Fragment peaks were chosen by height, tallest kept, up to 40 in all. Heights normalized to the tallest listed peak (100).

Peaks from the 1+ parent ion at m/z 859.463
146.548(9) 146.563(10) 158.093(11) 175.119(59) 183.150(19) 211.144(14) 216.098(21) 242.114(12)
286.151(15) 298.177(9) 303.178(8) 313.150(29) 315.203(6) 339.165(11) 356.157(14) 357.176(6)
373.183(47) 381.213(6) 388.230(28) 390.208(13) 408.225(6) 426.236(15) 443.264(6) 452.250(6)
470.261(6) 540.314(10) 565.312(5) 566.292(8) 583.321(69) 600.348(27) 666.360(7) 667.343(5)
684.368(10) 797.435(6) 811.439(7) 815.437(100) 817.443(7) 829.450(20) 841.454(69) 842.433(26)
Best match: ASTPISQR
Probability correct: 0.99
Modified residues: none; Elemental formula: C35H62N12O13; Backbone bonds with an ion: 5 of 7; Source protein: Nucleolar and spindle-associated protein 1 (NUSAP1, Q9BXS6); Position in protein: 242-249; Species: Homo sapiens; Precursor neutral mass: 858.456 Da; Stretches of unproven order: A1-T3
Fragment ions: 175.12 -> y1, 183.15 -> int(PI-CO), 211.14 -> int(PI), 216.10 -> int(SQ), 298.18 -> int(PIS), 303.18 -> y2, 339.17 -> b4-H2O, 357.18 -> b4, 390.21 -> y3, 426.24 -> int(PISQ), 452.25 -> b5-H2O, 470.26 -> b5, 583.32 -> y5-NH3, 600.35 -> y5, 667.34 -> b7-H2O, 684.37 -> y6-NH3, 841.45 -> precursor-H2O, 842.43 -> precursor-NH3

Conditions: Species of origin: Homo sapiens. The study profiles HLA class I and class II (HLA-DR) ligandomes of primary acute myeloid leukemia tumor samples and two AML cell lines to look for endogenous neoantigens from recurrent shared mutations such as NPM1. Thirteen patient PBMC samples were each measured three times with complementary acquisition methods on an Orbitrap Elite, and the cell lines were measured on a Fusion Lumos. Recorded for this sample: clinical group: acute myeloid leukemia; extract: HLA-bound peptides (immunoprecipitation). No protease was used to prepare these peptides. The fragments were produced by HCD.